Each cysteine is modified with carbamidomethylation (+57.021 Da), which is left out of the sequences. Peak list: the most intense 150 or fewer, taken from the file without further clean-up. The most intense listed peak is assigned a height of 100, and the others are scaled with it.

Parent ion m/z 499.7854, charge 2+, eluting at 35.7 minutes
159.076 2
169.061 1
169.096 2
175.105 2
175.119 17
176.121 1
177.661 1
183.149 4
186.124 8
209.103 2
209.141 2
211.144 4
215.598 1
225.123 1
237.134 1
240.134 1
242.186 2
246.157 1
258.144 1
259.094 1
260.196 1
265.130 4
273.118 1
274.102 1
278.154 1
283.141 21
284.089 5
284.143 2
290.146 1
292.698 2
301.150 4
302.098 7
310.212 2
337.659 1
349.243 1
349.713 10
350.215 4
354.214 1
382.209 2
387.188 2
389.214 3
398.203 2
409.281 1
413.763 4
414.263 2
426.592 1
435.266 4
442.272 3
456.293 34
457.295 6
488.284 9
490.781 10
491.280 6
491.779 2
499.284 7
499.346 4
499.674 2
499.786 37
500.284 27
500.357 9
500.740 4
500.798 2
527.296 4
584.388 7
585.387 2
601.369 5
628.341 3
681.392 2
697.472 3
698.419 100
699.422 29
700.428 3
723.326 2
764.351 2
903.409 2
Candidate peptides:
1. EGDLKPLAR (99%)
Mods: none
Formula: C43H75N13O14
Monoisotopic mass: 997.5556 Da
Bonds covered: 6 of 8
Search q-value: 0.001
Protein match: Probable cytosol aminopeptidase (pepA, O67868)
Species: Aquifex aeolicus
Neutral mass: 997.556 Da
Peptide ends: one end was not made by the enzyme
Order not fixed by the main ion series: G2-D3, P6-L7
Assignments:
m/z 499.786: p^2+
m/z 456.293: y4
m/z 500.284: p^2+ iso1
m/z 175.119: y1
m/z 490.781: p-H2O^2+
m/z 302.098: b3
m/z 584.388: y5
m/z 491.280: p-H2O^2+ iso1
m/z 457.295: y4 iso1
m/z 284.089: b3-H2O
m/z 435.266: y8^2+
m/z 697.472: y6
m/z 292.698: y5^2+
m/z 585.387: y5 iso1
m/z 491.779: p-H2O^2+ iso2
m/z 159.076: a2
m/z 349.243: y6^2+
m/z 169.061: b2-H2O
m/z 246.157: y2
m/z 274.102: a3
m/z 176.121: y1 iso1

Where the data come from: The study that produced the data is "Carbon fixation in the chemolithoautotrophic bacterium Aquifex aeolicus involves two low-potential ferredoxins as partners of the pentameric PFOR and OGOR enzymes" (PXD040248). Sample species: Aquifex aeolicus. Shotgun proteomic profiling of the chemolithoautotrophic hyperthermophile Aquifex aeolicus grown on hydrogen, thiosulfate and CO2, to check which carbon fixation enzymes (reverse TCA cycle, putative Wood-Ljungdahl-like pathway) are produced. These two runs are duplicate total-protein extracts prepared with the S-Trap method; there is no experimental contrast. Sample conditions: strain: VF5; material: cells; medium: SME mineral medium with thiosulfate under H2/CO2; time: late exponential phase; extract: total protein extract (5% SDS), S-Trap digestion. Digestion: trypsin. Acquired on Q Exactive with HCD.